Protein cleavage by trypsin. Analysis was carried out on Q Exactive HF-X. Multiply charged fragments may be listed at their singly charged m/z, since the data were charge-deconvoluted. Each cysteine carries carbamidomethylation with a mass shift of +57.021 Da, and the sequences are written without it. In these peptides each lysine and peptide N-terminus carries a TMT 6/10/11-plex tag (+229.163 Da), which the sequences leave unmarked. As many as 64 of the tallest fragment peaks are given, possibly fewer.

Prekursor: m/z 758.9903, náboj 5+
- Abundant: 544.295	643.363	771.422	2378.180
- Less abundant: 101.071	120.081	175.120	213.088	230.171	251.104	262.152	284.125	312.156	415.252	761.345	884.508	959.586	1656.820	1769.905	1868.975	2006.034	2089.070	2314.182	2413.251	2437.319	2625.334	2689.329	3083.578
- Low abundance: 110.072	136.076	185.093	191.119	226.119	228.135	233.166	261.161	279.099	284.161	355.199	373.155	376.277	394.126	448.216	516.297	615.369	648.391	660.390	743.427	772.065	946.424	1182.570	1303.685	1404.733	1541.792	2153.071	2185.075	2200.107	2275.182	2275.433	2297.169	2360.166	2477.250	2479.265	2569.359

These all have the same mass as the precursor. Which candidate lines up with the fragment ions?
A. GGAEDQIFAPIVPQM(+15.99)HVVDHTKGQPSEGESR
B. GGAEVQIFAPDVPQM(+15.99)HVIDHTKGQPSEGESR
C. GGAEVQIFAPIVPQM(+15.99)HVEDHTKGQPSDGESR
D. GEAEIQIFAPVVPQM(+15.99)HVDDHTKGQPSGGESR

The peptide is GGAEVQIFAPDVPQM(+15.99)HVIDHTKGQPSEGESR (B). b and y ions matched: 12 for A, 21 for B, 9 for C and 3 for D.

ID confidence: confident
What each peak is: 771.422 (b6+), 544.295 (b4+), 643.363 (b5+), 2378.180 (y19+), 213.088 (int. PD), 120.081 (F immonium), 2314.182 (y19-CH4SO+), 884.508 (b7+), 262.152 (y2+), 2006.034 (y16+), 1769.905 (y14+), 230.171 (tag ion), 2689.329 (y22+), 2625.334 (y22-CH4SO+), 1868.975 (y15+), 101.071 (Q immonium), 312.156 (int. PDV), 2089.070 (y17-CH4SO+), 2413.251 (y20-CH4SO+), 1656.820 (y13+), 761.345 (y7+), 284.125 (int. APD), 415.252 (b3+), 175.120 (y1+), 226.119 (int. PQ), 228.135 (int. VQ), 2477.250 (y20+), 1404.733 (y11+), 448.216 (y4+), 185.093 (int. PS), 516.297 (a4+), 110.072 (H immonium), 261.161 (int. IF), 2360.166 (y19-H2O+), 615.369 (a5+), 233.166 (int. IF-CO), 1303.685 (y10+), 743.427 (a6+), 2153.071 (y17+), 946.424 (y9+), 1541.792 (y12+), 373.155 (int. PQM(+15.99))